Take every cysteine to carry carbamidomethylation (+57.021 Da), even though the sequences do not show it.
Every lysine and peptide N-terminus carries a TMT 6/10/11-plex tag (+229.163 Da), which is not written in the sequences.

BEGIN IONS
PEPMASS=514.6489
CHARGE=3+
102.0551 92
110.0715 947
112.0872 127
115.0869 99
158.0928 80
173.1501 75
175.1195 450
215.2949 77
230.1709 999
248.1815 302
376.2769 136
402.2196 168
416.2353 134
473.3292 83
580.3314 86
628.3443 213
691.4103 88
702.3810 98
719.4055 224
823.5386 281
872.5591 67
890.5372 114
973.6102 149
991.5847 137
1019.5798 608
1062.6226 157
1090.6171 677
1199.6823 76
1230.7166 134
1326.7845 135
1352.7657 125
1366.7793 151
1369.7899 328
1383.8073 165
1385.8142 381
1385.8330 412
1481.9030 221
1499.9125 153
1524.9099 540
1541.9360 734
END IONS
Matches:
#1 FGERPPPKR (prob. 90%)
Mods: only the fixed ones | Elemental formula: C65[13C]8H118N18[15N]2O16 | Share of listed intensity explained: 31% | Backbone bonds with an ion: 2 of 8
Matched peaks:
230.1709	whole tag
1541.9360	parent
175.1195	y1
823.5386	y5
719.4055	b4
112.0872	R-NH3 immonium
702.3810	b4-NH3
102.0551	E immonium
691.4103	a4
158.0928	y1-NH3

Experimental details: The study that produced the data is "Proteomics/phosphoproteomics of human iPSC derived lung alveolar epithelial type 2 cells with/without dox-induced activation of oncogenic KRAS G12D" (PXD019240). Organism of origin: Homo sapiens. Sample conditions: strain: iPSC line with NKX2-1 GFP and SFTPC tdTomato reporters; material: iPSC-derived alveolar epithelial type 2 cells; genotype: doxycycline-inducible KRAS G12D in AAVS1; extract: whole proteome; tmt mix: doxycycline vs vehicle. The peptides come from proteins digested with trypsin. The mass spectrometer was Q Exactive HF-X. Note that fragments of known charge are reported as if singly charged.